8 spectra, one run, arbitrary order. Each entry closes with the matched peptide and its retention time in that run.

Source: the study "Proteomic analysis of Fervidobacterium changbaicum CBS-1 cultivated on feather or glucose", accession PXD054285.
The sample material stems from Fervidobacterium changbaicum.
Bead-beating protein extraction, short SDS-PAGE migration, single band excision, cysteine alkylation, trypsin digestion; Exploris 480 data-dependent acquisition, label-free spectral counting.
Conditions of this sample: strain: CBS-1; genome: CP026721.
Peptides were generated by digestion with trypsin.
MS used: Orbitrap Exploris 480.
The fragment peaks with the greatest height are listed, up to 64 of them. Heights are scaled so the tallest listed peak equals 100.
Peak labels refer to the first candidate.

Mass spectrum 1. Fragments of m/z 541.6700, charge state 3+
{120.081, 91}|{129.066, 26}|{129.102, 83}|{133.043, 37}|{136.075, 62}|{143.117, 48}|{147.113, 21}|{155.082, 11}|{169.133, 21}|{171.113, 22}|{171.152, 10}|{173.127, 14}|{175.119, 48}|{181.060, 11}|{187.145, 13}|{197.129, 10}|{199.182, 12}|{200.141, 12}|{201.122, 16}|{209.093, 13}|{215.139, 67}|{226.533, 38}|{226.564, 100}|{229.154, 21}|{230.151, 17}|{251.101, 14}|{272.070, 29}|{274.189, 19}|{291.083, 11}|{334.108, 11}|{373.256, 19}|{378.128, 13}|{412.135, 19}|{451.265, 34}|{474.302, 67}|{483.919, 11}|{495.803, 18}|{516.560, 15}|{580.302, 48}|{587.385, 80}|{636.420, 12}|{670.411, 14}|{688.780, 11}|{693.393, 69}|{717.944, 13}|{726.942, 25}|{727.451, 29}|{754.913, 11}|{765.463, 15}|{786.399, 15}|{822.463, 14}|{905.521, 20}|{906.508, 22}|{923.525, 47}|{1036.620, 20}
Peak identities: 143.117 (a2) | 171.113 (b2) | 175.119 (y1) | 274.189 (y2) | 373.256 (y3) | 474.302 (y4) | 587.385 (y5) | 636.420 (b6) | 670.411 (y12 2+) | 717.944 (y13-H2O 2+) | 726.942 (y13 2+) | 765.463 (b7) | 905.521 (b9-H2O) | 906.508 (b9-NH3) | 923.525 (b9) | 1036.620 (b10)
Candidate: AVLRPVEGTILTVVR 0.99
Retention time: 70.9 min

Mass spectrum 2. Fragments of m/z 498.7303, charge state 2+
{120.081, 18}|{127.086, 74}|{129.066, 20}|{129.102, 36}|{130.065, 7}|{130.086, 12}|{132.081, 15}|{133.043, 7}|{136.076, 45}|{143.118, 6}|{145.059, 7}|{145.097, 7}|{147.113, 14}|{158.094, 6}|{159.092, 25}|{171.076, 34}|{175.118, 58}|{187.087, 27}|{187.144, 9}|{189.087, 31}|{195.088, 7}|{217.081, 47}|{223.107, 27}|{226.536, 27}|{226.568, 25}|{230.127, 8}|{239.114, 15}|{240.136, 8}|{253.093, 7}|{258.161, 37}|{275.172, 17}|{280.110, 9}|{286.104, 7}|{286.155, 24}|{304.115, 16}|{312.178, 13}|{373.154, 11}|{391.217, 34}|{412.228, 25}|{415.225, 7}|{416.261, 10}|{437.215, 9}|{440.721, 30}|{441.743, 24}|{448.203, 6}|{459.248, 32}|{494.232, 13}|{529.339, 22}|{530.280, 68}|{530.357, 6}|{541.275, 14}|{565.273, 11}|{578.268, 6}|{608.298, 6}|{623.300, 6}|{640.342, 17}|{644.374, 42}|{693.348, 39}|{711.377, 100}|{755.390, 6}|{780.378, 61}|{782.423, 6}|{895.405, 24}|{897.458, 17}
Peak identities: 120.081 (imm(F)) | 136.076 (imm(Y)) | 158.094 (y1-NH3) | 175.118 (y1) | 189.087 (a2) | 217.081 (b2) | 286.104 (b3-H2O) | 304.115 (b3) | 312.178 (y2) | 448.203 (y7 2+) | 459.248 (y3) | 530.280 (y4) | 693.348 (y5) | 780.378 (y6) | 895.405 (y7)
Candidate: TDSYAFHR 0.99
Retention time: 20.9 min

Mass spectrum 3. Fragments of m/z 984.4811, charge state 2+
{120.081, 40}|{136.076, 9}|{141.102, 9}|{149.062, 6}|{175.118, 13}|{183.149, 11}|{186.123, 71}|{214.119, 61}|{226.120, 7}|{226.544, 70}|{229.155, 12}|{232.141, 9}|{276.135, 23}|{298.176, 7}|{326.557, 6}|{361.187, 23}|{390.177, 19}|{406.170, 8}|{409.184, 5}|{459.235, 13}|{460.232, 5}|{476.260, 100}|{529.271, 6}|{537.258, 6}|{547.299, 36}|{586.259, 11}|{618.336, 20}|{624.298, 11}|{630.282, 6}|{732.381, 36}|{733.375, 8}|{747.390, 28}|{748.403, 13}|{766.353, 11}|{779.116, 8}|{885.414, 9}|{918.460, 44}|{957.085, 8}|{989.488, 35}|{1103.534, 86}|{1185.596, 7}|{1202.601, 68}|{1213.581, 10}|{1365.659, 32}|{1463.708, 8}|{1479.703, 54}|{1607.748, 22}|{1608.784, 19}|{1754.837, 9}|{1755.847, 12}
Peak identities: 120.081 (imm(F)) | 136.076 (imm(Y)) | 175.118 (y1) | 186.123 (a2) | 214.119 (b2) | 232.141 (y2) | 276.135 (int FQ) | 361.187 (b3) | 390.177 (int FQN) | 406.170 (int QNY) | 459.235 (y4-NH3) | 476.260 (y4) | 547.299 (y5) | 586.259 (b5-NH3) | 618.336 (y6) | 732.381 (y7) | 766.353 (b6) | 918.460 (y8) | 989.488 (y9) | 1103.534 (y10) | 1185.596 (y11-NH3) | 1202.601 (y11) | 1365.659 (y12) | 1479.703 (y13) | 1607.748 (y14) | 1754.837 (y15) | 1755.847 (y15 isotope)
Candidate: NVFQNYVNAWNAAPFGR 0.99
Retention time: 97.0 min

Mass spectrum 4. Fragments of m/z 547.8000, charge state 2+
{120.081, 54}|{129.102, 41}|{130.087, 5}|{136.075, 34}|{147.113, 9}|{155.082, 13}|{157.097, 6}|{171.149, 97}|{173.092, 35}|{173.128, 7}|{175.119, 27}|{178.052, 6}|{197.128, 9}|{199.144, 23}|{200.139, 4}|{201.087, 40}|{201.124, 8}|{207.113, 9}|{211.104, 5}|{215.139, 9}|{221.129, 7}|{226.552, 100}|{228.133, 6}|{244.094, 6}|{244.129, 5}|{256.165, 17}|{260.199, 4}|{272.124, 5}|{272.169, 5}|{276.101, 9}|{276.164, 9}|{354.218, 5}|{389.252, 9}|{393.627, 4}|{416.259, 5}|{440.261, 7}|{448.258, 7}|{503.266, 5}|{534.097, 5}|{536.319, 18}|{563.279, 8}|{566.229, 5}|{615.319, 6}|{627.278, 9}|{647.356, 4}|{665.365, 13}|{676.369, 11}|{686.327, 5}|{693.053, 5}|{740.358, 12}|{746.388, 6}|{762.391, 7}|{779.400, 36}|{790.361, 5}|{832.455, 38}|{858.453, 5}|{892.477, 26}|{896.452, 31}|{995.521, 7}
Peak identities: 120.081 (imm(F)) | 129.102 (y1-H2O) | 130.087 (y1-NH3) | 147.113 (y1) | 171.149 (a2) | 199.144 (b2) | 200.139 (y2-H2O) | 201.124 (y2-NH3) | 256.165 (b3) | 448.258 (y4-CH4SO) | 563.279 (y5-CH4SO) | 627.278 (y5) | 676.369 (y6-CH4SO) | 740.358 (y6) | 832.455 (y8-CH4SO) | 896.452 (y8) | 995.521 (y9)
Candidate: VVGVIDM(ox)FAK 0.99
Retention time: 61.9 min

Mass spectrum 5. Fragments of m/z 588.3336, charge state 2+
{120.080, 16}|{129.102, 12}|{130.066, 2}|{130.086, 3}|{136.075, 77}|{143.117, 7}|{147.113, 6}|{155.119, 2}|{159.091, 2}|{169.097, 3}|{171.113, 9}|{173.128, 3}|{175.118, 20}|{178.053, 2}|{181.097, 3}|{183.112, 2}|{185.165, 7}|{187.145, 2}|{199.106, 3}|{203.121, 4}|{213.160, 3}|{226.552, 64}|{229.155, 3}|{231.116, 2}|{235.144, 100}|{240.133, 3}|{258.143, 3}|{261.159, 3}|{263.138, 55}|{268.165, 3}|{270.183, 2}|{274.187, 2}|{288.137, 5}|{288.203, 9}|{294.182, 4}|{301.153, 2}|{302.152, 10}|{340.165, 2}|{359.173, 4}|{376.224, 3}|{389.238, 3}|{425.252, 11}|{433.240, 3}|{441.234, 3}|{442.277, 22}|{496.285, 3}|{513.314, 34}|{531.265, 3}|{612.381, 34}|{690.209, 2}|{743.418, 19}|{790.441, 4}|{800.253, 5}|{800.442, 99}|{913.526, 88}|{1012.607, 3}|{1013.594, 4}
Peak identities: 136.075 (imm(Y)) | 143.117 (int IG-CO) | 169.097 (int AP) | 171.113 (int IG) | 175.118 (y1) | 185.165 (int VI-CO) | 203.121 (int MV-CO) | 213.160 (int VI) | 231.116 (int MV) | 235.144 (a2) | 240.133 (int APA) | 263.138 (b2) | 268.165 (int VAP) | 270.183 (int VIG) | 274.187 (y2) | 288.137 (int GMV) | 302.152 (int IGM) | 359.173 (int GMVA) | 376.224 (b3) | 425.252 (y4-NH3) | 433.240 (b4) | 442.277 (y4) | 496.285 (y5-NH3) | 513.314 (y5) | 612.381 (y6) | 743.418 (y7) | 800.442 (y8) | 913.526 (y9) | 1012.607 (y10)
Candidate: YVIGMVAPAVR 0.99
Retention time: 66.5 min

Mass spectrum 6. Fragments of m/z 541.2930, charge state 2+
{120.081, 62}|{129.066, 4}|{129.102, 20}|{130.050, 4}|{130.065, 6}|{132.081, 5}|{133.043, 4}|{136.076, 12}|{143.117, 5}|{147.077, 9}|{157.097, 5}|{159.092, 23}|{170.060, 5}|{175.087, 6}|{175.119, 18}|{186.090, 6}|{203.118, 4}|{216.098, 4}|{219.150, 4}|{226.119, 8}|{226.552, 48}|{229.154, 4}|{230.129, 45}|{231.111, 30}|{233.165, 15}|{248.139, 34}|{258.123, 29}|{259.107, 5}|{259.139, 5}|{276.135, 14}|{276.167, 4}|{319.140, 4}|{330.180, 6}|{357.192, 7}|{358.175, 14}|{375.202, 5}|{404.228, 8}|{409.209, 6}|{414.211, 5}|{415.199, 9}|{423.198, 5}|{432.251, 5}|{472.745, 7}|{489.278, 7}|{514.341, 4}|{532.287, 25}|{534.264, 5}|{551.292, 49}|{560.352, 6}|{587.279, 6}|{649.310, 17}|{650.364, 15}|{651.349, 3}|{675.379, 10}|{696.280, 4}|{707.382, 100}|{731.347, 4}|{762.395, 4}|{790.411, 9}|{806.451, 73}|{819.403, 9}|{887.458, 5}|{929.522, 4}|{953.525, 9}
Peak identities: 120.081 (imm(F)) | 129.102 (int VG-CO) | 157.097 (int VG) | 175.119 (y1) | 248.139 (a2) | 258.123 (b2-H2O) | 259.107 (b2-NH3) | 259.139 (y2-NH3) | 276.135 (b2) | 276.167 (y2) | 357.192 (b3-H2O) | 358.175 (b3-NH3) | 375.202 (b3) | 404.228 (y3) | 414.211 (b4-H2O) | 415.199 (b4-NH3) | 532.287 (precursor-H2O 2+) | 534.264 (y4-NH3) | 551.292 (y4) | 650.364 (y5) | 707.382 (y6) | 806.451 (y7) | 953.525 (y8)
Candidate: QFVGVFQTR 0.99
Retention time: 59.3 min

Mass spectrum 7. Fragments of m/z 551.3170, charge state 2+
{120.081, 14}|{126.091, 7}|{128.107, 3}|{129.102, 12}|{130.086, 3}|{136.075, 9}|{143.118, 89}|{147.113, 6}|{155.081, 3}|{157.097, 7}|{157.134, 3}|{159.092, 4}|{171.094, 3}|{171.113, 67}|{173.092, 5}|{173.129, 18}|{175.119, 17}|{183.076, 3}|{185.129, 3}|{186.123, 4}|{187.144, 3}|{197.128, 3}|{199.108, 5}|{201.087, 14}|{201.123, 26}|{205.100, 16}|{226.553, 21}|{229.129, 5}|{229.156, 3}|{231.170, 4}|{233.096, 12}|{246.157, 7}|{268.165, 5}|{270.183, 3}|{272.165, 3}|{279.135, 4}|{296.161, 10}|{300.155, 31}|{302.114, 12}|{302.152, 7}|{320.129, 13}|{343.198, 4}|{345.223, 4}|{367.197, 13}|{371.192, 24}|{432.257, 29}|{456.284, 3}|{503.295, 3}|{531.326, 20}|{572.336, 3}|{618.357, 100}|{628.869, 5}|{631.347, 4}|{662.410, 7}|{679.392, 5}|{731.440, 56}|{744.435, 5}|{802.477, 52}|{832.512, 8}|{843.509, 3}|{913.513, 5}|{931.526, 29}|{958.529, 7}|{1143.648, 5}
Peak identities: 143.118 (a2) | 157.134 (int AI-CO) | 171.113 (b2) | 173.092 (int EA-CO) | 173.129 (int IS-CO) | 175.119 (y1) | 183.076 (int EA-H2O) | 185.129 (int AI) | 201.087 (int EA) | 201.123 (int IS) | 229.129 (y2-NH3) | 246.157 (y2) | 300.155 (b3) | 343.198 (a4) | 345.223 (y3) | 371.192 (b4) | 432.257 (y4) | 531.326 (y5) | 618.357 (y6) | 731.440 (y7) | 802.477 (y8) | 913.513 (y9-H2O) | 931.526 (y9)
Candidate: GLEAISVSVAR 0.99
Retention time: 57.9 min

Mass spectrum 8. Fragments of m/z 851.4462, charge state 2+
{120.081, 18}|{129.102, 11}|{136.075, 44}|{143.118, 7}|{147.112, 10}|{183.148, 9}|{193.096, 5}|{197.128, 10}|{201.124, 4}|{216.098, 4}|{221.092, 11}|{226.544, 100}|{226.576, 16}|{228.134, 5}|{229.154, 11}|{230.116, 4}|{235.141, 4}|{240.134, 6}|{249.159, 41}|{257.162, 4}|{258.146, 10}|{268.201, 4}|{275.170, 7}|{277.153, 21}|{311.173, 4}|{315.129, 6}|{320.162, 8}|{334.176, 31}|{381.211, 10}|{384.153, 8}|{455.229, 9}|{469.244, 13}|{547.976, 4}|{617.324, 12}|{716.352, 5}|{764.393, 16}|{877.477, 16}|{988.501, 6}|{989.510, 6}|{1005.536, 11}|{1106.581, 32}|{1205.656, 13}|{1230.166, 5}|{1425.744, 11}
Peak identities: 120.081 (imm(F)) | 129.102 (y1-H2O) | 136.075 (imm(Y)) | 147.112 (y1) | 193.096 (int YG-CO) | 201.124 (int VT) | 221.092 (int YG) | 228.134 (int VQ) | 249.159 (a2) | 257.162 (y2-H2O) | 258.146 (y2-NH3) | 275.170 (y2) | 277.153 (b2) | 320.162 (int GYV) | 334.176 (b3) | 384.153 (int YGY) | 617.324 (y5) | 764.393 (y6) | 877.477 (y7) | 988.501 (y8-NH3) | 989.510 (y8-NH3 isotope) | 1005.536 (y8) | 1106.581 (y9) | 1205.656 (y10) | 1425.744 (y12)
Candidate: LYGYVTQLFNEVQK 0.99
Retention time: 90.7 min